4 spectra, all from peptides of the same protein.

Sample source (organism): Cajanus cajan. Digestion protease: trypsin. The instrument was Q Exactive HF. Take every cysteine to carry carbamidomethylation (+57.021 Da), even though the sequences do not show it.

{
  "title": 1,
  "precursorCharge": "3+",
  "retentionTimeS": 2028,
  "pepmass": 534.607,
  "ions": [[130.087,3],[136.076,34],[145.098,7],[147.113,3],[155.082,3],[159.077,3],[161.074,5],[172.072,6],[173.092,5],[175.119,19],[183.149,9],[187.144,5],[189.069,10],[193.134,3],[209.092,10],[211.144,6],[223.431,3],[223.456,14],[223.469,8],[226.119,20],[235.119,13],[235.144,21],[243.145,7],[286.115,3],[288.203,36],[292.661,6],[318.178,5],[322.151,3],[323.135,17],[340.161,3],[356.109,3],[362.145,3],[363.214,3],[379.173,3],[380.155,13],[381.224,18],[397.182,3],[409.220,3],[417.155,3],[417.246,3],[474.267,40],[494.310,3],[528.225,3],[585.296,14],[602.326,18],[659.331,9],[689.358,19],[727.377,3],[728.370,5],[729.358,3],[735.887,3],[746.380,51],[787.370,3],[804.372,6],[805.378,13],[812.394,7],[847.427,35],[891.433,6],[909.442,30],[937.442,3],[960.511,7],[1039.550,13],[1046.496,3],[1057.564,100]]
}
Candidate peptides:
- MGNNKPLTGSQGEIR - 0.99
Labelled peaks: y_1 175.119, y_2 288.203, y_3 417.246, y_4 474.267, y_5 602.326, y_6 689.358, y_7 746.380, y_8 847.427, y_9 960.511, y_10 1057.564, y_14++ 735.887, b_2 189.069, b_4 417.155, y_5-NH3 585.296, y_5-H2O++ 292.661, y_7-H2O 728.370, y_7-NH3 729.358, y_10-H2O 1039.550, y_14-NH3++ 727.377, b_5-NH3 528.225, a_2 161.074, int. TG 159.077, int. GN 172.072, int. PL-CO 183.149, int. PL 211.144, int. NK 243.145, int. GNN 286.115
Probable co-eluting peptide: ATLGLTHPSNTEPHK [z=3] - y_1 147.113, b_2 173.092, y_3 381.224, y_7 812.394, y_8 909.442, y_9 1046.496

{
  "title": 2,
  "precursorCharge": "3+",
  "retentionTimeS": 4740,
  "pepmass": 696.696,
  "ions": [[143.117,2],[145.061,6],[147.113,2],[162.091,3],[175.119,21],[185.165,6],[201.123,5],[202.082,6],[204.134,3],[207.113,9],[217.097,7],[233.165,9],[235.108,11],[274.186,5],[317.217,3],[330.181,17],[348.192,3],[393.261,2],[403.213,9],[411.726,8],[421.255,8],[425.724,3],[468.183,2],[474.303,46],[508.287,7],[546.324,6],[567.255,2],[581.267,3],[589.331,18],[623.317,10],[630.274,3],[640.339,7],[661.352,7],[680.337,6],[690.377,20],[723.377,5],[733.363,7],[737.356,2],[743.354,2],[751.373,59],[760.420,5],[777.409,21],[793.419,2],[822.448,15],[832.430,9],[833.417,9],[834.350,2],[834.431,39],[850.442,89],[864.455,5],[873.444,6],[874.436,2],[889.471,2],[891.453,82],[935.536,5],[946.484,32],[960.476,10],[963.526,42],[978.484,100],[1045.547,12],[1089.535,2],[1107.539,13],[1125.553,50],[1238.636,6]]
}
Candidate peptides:
- GLLHSDQVLFSGGSTDSLVR - 0.99
Labelled peaks: y_1 175.119, y_2 274.186, y_4 474.303, y_5 589.331, y_6 690.377, y_7 777.409, y_8 834.431, y_9 891.453, y_10 978.484, y_11 1125.553, y_12 1238.636, b_4 421.255, b_5 508.287, b_6 623.317, b_7 751.373, b_8 850.442, b_8++ 425.724, b_9 963.526, y_9-H2O 873.444, y_10-H2O 960.476, y_11-H2O 1107.539, b_7-H2O 733.363, b_8-H2O 832.430, b_8-NH3 833.417, a_2 143.117, a_4 393.261, a_7 723.377, a_8 822.448, a_9 935.536, int. SG 145.061, int. SL 201.123, int. SGG 202.082, int. FS-CO 207.113, int. FS-H2O 217.097, int. FS 235.108, int. LFS-H2O 330.181, int. LFS 348.192, int. HSDQ 468.183

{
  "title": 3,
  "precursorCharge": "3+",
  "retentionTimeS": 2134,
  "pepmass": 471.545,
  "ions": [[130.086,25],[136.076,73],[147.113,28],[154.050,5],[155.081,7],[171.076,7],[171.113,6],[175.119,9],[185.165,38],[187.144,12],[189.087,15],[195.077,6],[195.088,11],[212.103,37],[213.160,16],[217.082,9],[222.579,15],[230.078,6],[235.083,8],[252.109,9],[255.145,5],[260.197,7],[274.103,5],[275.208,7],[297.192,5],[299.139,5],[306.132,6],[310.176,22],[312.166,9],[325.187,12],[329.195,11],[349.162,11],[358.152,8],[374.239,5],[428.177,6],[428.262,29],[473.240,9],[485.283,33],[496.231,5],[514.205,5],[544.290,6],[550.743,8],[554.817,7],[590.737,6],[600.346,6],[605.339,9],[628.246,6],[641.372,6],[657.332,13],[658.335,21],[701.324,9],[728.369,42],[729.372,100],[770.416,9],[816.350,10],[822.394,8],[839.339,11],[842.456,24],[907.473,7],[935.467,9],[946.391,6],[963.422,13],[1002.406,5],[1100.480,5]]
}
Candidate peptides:
- TPNHFDNNYYK - 0.99
Labelled peaks: y_1 147.113, y_2 310.176, y_3 473.240, y_5 701.324, y_6 816.350, y_7 963.422, y_8 1100.480, y_8++ 550.743, b_5++ 299.139, y_1-NH3 130.086, y_7-NH3 946.391, a_2 171.113, int. PNH 349.162, int. PNHF 496.231, int. NHFD 514.205, imm(Y) 136.076
Probable co-eluting peptide: VLANDVGPR [z=2] - y_1 175.119, b_2 213.160, y_3 329.195, y_4 428.262, y_6 657.332, y_7 728.369

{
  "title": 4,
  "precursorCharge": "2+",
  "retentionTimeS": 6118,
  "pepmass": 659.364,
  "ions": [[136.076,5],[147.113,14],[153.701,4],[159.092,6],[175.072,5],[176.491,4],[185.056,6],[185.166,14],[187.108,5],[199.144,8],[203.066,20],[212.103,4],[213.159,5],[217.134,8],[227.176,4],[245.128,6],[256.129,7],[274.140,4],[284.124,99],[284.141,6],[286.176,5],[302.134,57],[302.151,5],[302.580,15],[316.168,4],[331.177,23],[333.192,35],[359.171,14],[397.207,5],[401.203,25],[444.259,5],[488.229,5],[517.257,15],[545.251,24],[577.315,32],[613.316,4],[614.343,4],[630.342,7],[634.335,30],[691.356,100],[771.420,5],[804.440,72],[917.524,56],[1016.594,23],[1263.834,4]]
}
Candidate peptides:
- DSVVLLGGPFWK - 0.99
Labelled peaks: y_1 147.113, y_2 333.192, y_4 577.315, y_5 634.335, y_6 691.356, y_7 804.440, y_8 917.524, y_9 1016.594, b_2 203.066, b_3 302.134, b_4 401.203, y_2-NH3 316.168, b_2-H2O 185.056, b_3-H2O 284.124, a_2 175.072, a_3 274.140, int. VL-CO 185.166, int. SV 187.108, int. VV 199.144, int. GGP 212.103, int. VL 213.159, int. PF-CO 217.134, int. LL 227.176, int. PF 245.128, int. SVV 286.176, int. GPF 302.151, int. GGPF 359.171, int. GPFW 488.229, imm(W) 159.092

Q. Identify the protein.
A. peroxidase (KK1_020390, A0A151UA30).

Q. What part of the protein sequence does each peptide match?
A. DSVVLLGGPFWK (291-302), TPNHFDNNYYK (404-414), GLLHSDQVLFSGGSTDSLVR (421-440), MGNNKPLTGSQGEIR (460-474).

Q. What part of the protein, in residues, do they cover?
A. Sequence coverage: 58/481 residues, 12%.